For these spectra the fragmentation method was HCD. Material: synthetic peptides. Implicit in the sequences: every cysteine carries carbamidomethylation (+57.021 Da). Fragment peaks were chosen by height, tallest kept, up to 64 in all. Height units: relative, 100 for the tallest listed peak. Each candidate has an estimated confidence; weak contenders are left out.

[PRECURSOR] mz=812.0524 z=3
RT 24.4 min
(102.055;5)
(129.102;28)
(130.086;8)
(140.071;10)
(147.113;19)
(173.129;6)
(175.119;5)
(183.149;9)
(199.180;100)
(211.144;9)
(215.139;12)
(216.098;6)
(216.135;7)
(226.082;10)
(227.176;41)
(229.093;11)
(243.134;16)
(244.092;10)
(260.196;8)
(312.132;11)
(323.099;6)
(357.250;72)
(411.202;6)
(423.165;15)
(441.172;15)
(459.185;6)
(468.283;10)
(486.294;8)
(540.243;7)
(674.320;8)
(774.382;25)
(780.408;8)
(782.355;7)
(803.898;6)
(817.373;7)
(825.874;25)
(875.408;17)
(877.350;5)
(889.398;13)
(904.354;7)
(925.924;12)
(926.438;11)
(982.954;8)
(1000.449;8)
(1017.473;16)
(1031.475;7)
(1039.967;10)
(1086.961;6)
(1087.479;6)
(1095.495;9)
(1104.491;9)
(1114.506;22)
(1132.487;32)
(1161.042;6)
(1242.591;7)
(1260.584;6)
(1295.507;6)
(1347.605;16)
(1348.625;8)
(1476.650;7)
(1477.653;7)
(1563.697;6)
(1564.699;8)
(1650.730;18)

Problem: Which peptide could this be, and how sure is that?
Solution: ILENNTVSSESKDQDCQEPLK (confident)

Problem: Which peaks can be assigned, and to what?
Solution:
147.11: y1
260.20: y2
357.25: y3
486.29: y4
774.38: y6
889.40: y7
1017.47: y8
1132.49: y9
1260.58: y10
1347.61: y11
674.32: y11^2+
1476.65: y12
1563.70: y13
782.36: y13^2+
1650.73: y14
825.87: y14^2+
875.41: y15^2+
925.92: y16^2+
982.95: y17^2+
1039.97: y18^2+
1104.49: y19^2+
1161.04: y20^2+
227.18: b2
129.10: y1-18
130.09: y1-17
468.28: y4-18
1000.45: y8-17
1242.59: y10-18
1031.48: y18-17^2+
1095.50: y19-18^2+
199.18: a2
183.15: internal PL-28
211.14: internal PL
215.14: internal LE-28
216.10: internal NT
216.14: internal SK
226.08: internal EN-18
229.09: internal NN
243.13: internal LE
244.09: internal EN
459.19: internal ENNT
102.06: immonium E
1477.65: y12 M+1
1564.70: y13 M+1

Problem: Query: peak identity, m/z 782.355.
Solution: At m/z 782.355: y13^2+, corresponding to the last 13 residues (SESKDQDCQEPLK), charge 2+.

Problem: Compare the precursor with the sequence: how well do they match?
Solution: Referenced to the computed m/z of 812.0516, the error is +1.0 ppm.